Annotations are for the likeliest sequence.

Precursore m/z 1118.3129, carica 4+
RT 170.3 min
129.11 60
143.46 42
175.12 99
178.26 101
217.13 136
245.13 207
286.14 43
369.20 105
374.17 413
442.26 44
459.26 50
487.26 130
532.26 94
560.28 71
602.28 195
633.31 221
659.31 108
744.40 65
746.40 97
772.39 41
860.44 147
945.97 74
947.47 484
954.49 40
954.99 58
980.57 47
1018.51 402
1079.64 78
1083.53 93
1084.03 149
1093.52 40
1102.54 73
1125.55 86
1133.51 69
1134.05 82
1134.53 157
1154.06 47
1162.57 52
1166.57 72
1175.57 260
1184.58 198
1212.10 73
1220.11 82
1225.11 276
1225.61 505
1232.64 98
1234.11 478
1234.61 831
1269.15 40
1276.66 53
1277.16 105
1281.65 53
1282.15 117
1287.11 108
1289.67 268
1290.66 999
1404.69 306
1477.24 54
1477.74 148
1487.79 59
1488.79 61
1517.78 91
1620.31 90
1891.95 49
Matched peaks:
175.12 → y1+
217.13 → int(PF-CO)
245.13 → int(PF)
286.14 → int(IDG)
369.20 → y3+
374.17 → int(PFE)
442.26 → b3+
487.26 → int(IPFE)
532.26 → y4+
560.28 → y10++
602.28 → int(PFEID)
633.31 → y5+
659.31 → int(PFEIDG)
744.40 → b12++
746.40 → y6+
860.44 → y7+
945.97 → y17++
947.47 → y8+
954.49 → b16++
954.99 → b16++ iso1
980.57 → b8+
1018.51 → y9+
1079.64 → b9+
1083.53 → b18++
1084.03 → b18++ iso1
1102.54 → y10-NH3+
1134.05 → b19++
1175.57 → b20-H2O++
1184.58 → b20++
1225.11 → b21-H2O++
1225.61 → b21-NH3++
1232.64 → y11+
1234.11 → b21++
1234.61 → b21++ iso1
1281.65 → b22-H2O++
1282.15 → y23++
1289.67 → y12+
1290.66 → b22++
1404.69 → y13+
1477.24 → b25++
1477.74 → b25++ iso1
1487.79 → b12+
1488.79 → b12+ iso1
1517.78 → y14+
Candidate: WVRPLQSIVC(cam)TFGPEHEETTVIPFEIDGITASNITYGHR
Est. probability: 99%
Error: +2.5 ppm; Matched intensity: 86%; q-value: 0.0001; Residues whose order the peaks leave open: W1-R3, P4-I8, C10-F12, G13-H16, P23-E25, G37-H38

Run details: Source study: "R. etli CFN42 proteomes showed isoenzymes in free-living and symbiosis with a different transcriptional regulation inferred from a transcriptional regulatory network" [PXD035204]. Organism(s): Rhizobium etli CFN 42. Sample conditions: strain: CFN42; material: free-living cells; setting: free-living culture; time: 6 h growth; medium: minimal medium with ammonium chloride and succinate. Cleaved with trypsin. Precursors were fragmented using HCD; instrument: LTQ.